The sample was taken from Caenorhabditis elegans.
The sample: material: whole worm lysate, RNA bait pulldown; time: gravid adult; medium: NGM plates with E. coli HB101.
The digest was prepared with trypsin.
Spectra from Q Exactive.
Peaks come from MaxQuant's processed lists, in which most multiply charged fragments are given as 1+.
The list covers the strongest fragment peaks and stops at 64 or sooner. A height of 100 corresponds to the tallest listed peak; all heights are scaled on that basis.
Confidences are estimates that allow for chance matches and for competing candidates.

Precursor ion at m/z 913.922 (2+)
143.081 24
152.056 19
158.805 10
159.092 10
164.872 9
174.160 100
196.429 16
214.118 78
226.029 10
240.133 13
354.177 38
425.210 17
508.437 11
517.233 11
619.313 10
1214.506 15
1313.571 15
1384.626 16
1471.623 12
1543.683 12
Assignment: AAAAASAVN(-nh3)DYYGTWGQK
Conf.: 0.30
Other contenders: AAAAASAVNDYYGTWGQ(-nh3)K 0.05; other 0.65
The peaks do not settle the modification site.
Labelled peaks (first sequence):
b2	143.081
immonium W	159.092
b3	214.118
b6-H2O	425.210
y5	619.313
y10	1214.506
y11	1313.571
y12	1384.626
y13	1471.623